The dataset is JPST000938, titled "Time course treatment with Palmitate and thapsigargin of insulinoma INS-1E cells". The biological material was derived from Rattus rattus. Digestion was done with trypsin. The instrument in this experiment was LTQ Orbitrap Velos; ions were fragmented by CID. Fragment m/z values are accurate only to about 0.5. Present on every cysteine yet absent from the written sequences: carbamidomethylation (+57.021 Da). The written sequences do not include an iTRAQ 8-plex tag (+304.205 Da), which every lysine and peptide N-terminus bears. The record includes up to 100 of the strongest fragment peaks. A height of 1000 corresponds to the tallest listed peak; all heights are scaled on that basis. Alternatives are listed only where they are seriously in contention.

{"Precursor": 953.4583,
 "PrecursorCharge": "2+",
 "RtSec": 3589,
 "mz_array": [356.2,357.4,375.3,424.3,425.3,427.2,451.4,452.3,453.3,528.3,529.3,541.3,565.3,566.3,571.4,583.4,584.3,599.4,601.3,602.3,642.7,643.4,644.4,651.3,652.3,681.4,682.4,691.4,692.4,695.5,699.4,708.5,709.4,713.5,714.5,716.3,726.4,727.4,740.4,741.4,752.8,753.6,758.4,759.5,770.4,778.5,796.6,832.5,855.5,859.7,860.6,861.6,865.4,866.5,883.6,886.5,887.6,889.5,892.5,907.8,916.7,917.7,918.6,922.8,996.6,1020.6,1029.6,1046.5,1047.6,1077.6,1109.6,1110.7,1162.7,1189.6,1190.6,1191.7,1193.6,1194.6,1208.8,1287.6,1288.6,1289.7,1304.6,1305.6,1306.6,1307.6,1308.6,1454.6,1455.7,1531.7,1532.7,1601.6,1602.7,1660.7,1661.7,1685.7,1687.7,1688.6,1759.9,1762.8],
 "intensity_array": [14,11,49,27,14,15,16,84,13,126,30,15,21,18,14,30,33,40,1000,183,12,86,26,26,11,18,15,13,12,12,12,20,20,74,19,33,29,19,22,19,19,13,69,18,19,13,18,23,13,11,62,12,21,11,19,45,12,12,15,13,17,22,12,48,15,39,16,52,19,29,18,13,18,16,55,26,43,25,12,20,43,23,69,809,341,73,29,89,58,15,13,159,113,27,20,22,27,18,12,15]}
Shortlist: {"FFNFCGLDPEEAR": "99%"}
Mods: only the fixed ones; Elemental formula: C79[13C]7H124N21[15N]O25S; Theoretical neutral mass: 1904.9034 Da; Error: -0.7 ppm; Intensity explained: 66%; Bond coverage: 10 of 12; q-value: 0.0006; Protein: Family with sequence similarity 110, member A (Fam110a, A0A8I5ZVL3)
Annotated peaks:
375.3	y3+
424.3	a1+
452.3	b1+
453.3	b1+ isotope
583.4	y5-H2O+
584.3	y5-NH3+
599.4	b2+
601.3	y5+
602.3	y5+ isotope
713.5	b3+
714.5	b3+ isotope
716.3	y6+
832.5	a4+
860.6	b4+
861.6	b4+ isotope
886.5	y8+
887.6	y8+ isotope
1020.6	b5+
1046.5	y9+
1047.6	y9+ isotope
1077.6	b6+
1190.6	b7+
1191.7	b7+ isotope
1193.6	y10+
1194.6	y10+ isotope
1288.6	b8-NH3+
1305.6	b8+
1306.6	b8+ isotope
1454.6	y12+
1455.7	y12+ isotope
1660.7	b11+
1661.7	b11+ isotope